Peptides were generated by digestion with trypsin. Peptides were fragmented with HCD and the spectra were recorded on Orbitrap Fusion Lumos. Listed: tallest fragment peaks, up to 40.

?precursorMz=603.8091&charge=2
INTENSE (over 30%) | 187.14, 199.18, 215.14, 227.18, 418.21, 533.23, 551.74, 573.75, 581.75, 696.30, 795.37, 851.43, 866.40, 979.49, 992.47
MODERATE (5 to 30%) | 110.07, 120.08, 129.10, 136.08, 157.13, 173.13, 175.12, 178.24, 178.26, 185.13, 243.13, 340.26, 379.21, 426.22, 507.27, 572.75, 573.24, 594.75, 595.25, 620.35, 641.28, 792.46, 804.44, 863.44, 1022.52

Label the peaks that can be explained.
y8 at 992.47; a2 at 187.14; b2 at 215.14; y1 at 175.12; y7 at 863.44; imm(F) at 120.08; y5 at 620.35; y3 at 379.21; y4 at 507.27

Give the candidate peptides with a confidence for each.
{"TLENELQGFR": "99%"}

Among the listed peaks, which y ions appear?
y1, y3, y4, y5, y7 and y8.

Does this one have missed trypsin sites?
There are none.

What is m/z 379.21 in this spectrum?
The ion y3 gives the peak at m/z 379.21; it corresponds to the last 3 residues (GFR), charge 1+.